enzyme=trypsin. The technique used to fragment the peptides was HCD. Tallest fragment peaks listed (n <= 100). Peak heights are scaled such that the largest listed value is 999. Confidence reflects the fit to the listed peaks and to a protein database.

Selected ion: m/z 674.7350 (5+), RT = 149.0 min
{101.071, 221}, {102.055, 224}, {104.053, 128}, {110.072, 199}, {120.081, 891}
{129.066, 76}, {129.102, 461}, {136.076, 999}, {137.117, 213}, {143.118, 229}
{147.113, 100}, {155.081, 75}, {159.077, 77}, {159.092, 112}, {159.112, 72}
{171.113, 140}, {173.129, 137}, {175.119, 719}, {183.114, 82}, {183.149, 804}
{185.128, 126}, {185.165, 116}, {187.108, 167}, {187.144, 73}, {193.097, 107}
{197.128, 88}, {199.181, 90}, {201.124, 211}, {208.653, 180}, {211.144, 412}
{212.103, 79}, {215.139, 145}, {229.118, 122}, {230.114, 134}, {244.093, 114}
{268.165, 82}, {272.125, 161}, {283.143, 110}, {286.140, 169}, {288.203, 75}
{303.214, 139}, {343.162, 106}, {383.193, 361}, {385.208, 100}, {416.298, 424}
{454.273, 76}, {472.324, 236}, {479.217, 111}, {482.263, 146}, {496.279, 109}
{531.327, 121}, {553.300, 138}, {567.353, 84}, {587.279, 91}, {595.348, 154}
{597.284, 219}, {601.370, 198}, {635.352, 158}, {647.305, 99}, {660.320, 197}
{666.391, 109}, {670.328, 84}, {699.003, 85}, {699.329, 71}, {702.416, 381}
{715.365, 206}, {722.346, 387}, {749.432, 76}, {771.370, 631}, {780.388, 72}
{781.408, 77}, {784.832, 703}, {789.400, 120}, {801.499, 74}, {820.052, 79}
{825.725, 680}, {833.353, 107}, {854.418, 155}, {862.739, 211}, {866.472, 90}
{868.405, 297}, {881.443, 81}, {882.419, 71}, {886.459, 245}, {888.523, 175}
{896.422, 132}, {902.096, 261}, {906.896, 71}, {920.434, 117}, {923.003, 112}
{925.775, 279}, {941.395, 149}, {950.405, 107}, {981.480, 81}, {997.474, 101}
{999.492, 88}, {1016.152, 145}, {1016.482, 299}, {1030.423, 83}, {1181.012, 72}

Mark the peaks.
imm(Q) 101.071 | imm(E) 102.055 | imm(M) 104.053 | imm(F) 120.081 | int. AG 129.066 | imm(Y) 136.076 | int. IG-28 143.118 | int. IG 171.113 | y1 175.119 | a2 183.149 | int. VP 197.128 | int. DL-28 201.124 | y3^2 208.653 | b2 211.144 | int. TQ-18 212.103 | int. DL 229.118 | int. TQ 230.114 | int. PIG 268.165 | int. GDV 272.125 | int. IGD 286.140 | y2 303.214 | int. GDVA 343.162 | int. PIGD 383.193 | int. IGDV 385.208 | y3 416.298 | int. PIGDV 482.263 | b5 496.279 | y4 531.327 | int. PIGDVA 553.300 | a6 567.353 | b6 595.348 | y11^2 635.352 | y16^3 660.320 | b7 666.391 | y12^2 715.365 | y18^3 722.346 | b8-18 749.432 | y19^3 771.370 | y13-17^2 780.388 | y6 789.400 | y20^3 825.725 | y14^2 854.418 | y21^3 868.405 | y7 886.459 | y22^3 902.096 | y23^3 925.775 | y16-17^2 981.480 | y26^3 1016.152 | y26^3 M+1 1016.482

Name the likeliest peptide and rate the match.
LPIGDVATQYFADRDMFC(+57.02)AGRVPEEDLKR (99%)

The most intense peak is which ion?
The identity of the m/z 136.076 peak is imm(Y): the immonium ion of tyrosine.